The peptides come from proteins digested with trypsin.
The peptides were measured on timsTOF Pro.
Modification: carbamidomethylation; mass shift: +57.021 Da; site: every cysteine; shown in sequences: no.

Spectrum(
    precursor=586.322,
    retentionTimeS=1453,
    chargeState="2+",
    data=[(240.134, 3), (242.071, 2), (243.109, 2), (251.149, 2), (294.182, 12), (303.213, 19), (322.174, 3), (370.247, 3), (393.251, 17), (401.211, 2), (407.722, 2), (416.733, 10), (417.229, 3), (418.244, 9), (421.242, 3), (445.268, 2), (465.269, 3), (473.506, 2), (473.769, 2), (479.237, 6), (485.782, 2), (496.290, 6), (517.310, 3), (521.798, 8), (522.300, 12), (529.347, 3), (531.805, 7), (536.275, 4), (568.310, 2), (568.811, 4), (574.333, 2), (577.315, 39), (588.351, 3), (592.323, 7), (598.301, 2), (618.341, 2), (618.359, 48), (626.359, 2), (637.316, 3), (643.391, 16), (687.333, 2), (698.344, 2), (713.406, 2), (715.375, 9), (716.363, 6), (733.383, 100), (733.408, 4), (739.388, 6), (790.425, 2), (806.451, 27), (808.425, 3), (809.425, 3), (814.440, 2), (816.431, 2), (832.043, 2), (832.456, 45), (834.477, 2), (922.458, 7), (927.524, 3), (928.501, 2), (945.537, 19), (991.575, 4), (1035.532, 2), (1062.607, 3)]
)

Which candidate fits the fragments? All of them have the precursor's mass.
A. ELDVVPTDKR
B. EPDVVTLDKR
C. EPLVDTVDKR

Choice C (EPLVDTVDKR).

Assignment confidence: confident, 99%
Fragment matches: y2 = 303.213, b3-H2O = 322.174, y3-NH3 = 401.211, y7-H2O++ = 407.722, y7++ = 416.733, y3 = 418.244, b4-H2O = 421.242, y4 = 517.310, y9++ = 521.798, b5-H2O = 536.275, p-H2O++ = 577.315, y5 = 618.359, b6-H2O = 637.316, y6-H2O = 715.375, y6-NH3 = 716.363, y6 = 733.383, y7-H2O = 814.440, y7 = 832.456, y8-H2O = 927.524, y8-NH3 = 928.501, y8 = 945.537